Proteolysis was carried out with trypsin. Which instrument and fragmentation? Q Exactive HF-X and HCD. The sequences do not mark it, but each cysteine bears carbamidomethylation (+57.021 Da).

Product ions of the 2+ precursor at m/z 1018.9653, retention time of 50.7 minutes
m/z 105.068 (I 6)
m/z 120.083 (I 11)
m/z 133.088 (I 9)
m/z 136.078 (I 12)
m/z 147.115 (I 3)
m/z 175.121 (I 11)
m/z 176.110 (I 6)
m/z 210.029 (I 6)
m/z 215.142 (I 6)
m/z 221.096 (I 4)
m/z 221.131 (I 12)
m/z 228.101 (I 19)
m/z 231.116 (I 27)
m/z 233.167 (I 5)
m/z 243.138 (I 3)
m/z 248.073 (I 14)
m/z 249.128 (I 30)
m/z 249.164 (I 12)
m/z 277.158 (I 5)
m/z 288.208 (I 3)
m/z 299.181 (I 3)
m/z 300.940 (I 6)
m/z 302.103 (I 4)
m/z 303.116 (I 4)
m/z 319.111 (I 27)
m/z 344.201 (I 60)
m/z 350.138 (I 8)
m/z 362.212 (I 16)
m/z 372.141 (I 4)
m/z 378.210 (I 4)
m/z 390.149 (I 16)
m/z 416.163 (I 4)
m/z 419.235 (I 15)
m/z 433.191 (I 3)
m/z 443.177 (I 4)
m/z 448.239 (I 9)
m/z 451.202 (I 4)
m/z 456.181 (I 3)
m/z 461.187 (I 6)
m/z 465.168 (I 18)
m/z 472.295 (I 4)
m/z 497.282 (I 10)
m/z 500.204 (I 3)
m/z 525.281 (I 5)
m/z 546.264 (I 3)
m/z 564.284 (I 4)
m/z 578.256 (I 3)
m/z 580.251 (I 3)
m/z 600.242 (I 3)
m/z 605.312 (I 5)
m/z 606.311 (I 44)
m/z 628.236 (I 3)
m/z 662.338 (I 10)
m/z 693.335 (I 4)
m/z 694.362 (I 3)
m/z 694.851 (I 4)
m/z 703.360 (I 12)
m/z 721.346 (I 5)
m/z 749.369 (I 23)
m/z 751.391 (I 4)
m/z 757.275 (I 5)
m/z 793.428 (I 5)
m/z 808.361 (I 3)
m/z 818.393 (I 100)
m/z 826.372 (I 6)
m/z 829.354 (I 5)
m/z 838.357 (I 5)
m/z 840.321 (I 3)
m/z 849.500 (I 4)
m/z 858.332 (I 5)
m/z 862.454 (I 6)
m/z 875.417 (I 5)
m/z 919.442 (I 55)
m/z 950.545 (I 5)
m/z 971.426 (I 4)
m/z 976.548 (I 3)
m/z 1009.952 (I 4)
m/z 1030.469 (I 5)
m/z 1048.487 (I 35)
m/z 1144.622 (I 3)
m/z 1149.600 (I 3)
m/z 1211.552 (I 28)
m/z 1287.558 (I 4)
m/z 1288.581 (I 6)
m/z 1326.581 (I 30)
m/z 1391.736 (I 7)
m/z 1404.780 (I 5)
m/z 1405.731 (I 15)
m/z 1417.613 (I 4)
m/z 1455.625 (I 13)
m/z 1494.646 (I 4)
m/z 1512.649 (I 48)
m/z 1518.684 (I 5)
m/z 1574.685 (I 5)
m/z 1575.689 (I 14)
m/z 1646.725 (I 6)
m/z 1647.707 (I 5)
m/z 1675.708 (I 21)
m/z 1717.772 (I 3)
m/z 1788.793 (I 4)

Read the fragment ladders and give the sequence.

The precursor at m/z 1018.9653, charge 2+, has a neutral mass of 2035.916 Da.

The y-ion series, read from the C-terminus, with a start of 19.018 (water plus a proton):
y1 175.121: +156.103 = R
y2 288.208: +113.087 = L/I
y3 448.239: +160.031 = C(+57.02)
y5 606.311: +158.072 = possibly A + S, or G + T
y6 721.346: +115.035 = D
y7 818.393: +97.047 = P
y8 919.442: +101.049 = T
y9 1048.487: +129.045 = E
y10 1211.552: +163.065 = Y
y11 1326.581: +115.029 = D
y12 1455.625: +129.044 = E
y13 1512.649: +57.024 = G
y14 1675.708: +163.059 = Y
y15 1788.793: +113.085 = L/I
What is left from the last y ion to MH+: 248.13 = possibly F + T

Beginning at a proton (1.007), read the b ions from the N-terminus:
b2 249.128: +248.121 = possibly F + T
b3 362.212: +113.084 = L/I
b4 525.281: +163.069 = Y
b? 826.372: +301.091 = possibly D + W

Partial sequence: <248.121>LYGEDYETPD<158.072>CLR. L = Leu or Ile.

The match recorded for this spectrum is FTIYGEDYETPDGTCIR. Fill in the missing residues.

248.121 = FT (calculated 248.116)
158.072 = GT (calculated 158.069)
Whole peptide: calculated 2035.883 Da, measured 2035.916.

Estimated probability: 0.99
Interpreted peaks: 175.121 y1 +R; 288.208 y2 +I; 448.239 y3 +C; 606.311 y5 +GT; 721.346 y6 +D; 818.393 y7 +P; 919.442 y8 +T; 1048.487 y9 +E; 1211.552 y10 +Y; 1326.581 y11 +D; 1455.625 y12 +E; 1512.649 y13 +G; 1675.708 y14 +Y; 838.357 y14 2+; 1788.793 y15 +I; 249.128 b2 +FT; 362.212 b3 +I; 525.281 b4 +Y; 826.372 b7 +GED; 1030.469 y9-H2O; 1494.646 y13-H2O; 829.354 y14-H2O 2+; 231.116 b2-H2O; 344.201 b3-H2O; 564.284 b5-H2O; 693.335 b6-H2O; 808.361 b7-H2O; 971.426 b8-H2O; 221.131 a2; 497.282 a4; 1009.952 parent-H2O 2+; 215.142 TI internal; 221.096 YG internal; 249.164 IY-CO internal; 277.158 IY internal; 302.103 GED internal; 319.111 GTC internal; 350.138 YGE internal; 378.210 TIY internal; 465.168 YGED internal; 120.083 imm. F; 136.078 imm. Y